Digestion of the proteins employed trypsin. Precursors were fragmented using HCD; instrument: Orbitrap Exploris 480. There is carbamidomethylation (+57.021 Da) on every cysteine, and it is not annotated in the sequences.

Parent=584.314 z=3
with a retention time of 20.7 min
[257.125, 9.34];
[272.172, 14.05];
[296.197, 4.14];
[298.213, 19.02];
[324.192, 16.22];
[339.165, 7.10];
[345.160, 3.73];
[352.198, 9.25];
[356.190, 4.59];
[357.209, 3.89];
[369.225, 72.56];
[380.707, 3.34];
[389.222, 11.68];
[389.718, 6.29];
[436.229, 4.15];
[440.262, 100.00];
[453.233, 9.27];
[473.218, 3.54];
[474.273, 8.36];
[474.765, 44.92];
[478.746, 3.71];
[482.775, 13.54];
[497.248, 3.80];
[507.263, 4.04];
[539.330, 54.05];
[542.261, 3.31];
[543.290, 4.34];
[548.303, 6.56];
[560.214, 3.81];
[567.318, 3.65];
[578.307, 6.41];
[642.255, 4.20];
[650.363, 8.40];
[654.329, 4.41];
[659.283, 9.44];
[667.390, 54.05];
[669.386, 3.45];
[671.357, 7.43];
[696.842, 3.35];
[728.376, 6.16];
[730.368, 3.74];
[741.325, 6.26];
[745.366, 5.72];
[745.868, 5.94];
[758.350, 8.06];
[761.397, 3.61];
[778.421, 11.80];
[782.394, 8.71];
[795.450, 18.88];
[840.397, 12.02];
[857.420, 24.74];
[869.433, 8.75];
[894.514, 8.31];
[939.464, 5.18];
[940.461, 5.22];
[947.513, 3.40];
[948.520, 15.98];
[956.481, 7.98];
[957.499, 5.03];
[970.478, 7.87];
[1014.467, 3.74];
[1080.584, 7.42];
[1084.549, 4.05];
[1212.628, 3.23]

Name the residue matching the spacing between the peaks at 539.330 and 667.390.
The residue mass of glutamine (Q) is 128.059, which matches the gap of 128.060.

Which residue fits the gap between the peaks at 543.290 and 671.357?
Delta = 128.067; match: glutamine (Q) (residue mass 128.059).

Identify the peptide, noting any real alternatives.
VVVMNQGEVQQVAPPR
P(correct): 99%

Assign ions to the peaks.
272.172 (y2) | 369.225 (y3) | 440.262 (y4) | 539.330 (y5) | 667.390 (y6) | 795.450 (y7) | 894.514 (y8) | 1080.584 (y10) | 298.213 (b3) | 543.290 (b5) | 671.357 (b6) | 728.376 (b7) | 857.420 (b8) | 956.481 (b9) | 1084.549 (b10) | 352.198 (y3-NH3) | 650.363 (y6-NH3) | 778.421 (y7-NH3) | 389.718 (y7-NH3 2+) | 654.329 (b6-NH3) | 840.397 (b8-NH3) | 939.464 (b9-NH3) | 578.307 (precursor-H2O 3+) | 257.125 (internal QQ) | 345.160 (internal VMN) | 356.190 (internal VQQ) | 473.218 (internal VMNQ) | 940.461 (b9-NH3 isotope)

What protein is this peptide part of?
Sugar ABC transporter, ATP-binding protein (MXAN_7225, Q1CW85), residues 205 to 220.

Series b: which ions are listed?
b3, b5, b6, b7, b8, b9 and b10.

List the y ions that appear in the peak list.
y2, y3, y4, y5, y6, y7, y8 and y10.